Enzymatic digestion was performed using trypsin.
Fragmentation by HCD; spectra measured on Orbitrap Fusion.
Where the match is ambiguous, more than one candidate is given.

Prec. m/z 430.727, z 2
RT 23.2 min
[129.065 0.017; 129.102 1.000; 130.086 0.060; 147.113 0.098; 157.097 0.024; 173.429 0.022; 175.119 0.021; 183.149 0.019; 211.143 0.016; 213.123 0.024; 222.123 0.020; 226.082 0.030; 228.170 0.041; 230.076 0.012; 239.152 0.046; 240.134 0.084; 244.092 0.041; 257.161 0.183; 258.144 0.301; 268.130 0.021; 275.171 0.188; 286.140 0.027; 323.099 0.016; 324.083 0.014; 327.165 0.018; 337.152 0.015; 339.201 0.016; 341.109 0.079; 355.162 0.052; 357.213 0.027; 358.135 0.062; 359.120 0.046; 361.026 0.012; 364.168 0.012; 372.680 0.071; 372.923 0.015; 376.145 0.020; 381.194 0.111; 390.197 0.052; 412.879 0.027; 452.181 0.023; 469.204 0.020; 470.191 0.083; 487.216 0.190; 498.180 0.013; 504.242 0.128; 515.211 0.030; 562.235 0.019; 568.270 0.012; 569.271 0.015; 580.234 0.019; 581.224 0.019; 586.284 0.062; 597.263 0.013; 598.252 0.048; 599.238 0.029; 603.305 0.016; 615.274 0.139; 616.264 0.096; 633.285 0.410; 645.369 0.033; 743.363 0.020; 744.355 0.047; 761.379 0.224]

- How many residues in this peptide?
  Peptide length = 7 residues.

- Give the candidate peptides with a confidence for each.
  VKENDQK [almost certain, 99%]

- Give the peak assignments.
  129.102,y1-H2O
633.285,y5
258.144,y2-NH3
761.379,y6
487.216,y4-NH3
275.171,y2
257.161,y2-H2O
615.274,y5-H2O
504.242,y4
381.194,y6^2+
147.113,y1
616.264,y5-NH3
341.109,END-H2O internal
372.680,y6-NH3^2+
358.135,NDQ internal
586.284,b5
130.086,y1-NH3
390.197,y3
744.355,y6-NH3
359.120,END internal
228.170,b2
244.092,EN internal
226.082,EN-H2O internal
357.213,b3
743.363,y6-H2O
211.143,b2-NH3
339.201,b3-H2O
230.076,ND internal
568.270,b5-H2O

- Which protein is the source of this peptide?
  Large ribosomal subunit protein eL21 (RPL21, P46778), residues 109 to 115.